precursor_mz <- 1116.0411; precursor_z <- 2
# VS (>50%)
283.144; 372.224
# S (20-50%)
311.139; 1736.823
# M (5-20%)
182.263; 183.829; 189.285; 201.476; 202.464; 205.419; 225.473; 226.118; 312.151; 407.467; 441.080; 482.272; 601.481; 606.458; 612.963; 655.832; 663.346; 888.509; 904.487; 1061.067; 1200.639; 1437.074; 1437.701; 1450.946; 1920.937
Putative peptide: FYLAGNQEQEFLQYQPQK
Chance of being right: 0.90
Other possibilities: none in contention
Mods: none; Chemical formula: C103H147N25O31; Calculated monoisotopic mass: 2230.0695 Da; Precursor mass error: -0.8 ppm; Matched intensity: 62%; Cleavages seen: 6 of 17; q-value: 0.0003
Assignments:
| m/z | ion |
|---|---|
| 372.224 | y3 |
| 283.144 | a2 |
| 311.139 | b2 |
| 1736.823 | y14 |
| 1437.701 | y11 |
| 663.346 | y5 |
| 904.487 | y7 |
| 226.118 | int. QP |
| 1920.937 | y16 |
| 482.272 | y4-H2O |

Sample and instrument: The biological material was derived from Glycine max. Sample details: material: seed (soy ingredient); extract: Tris-HCl urea DTT PVPP buffer, tryptic digest. Proteolytic enzyme: trypsin. Run on Q Exactive, fragmented with HCD.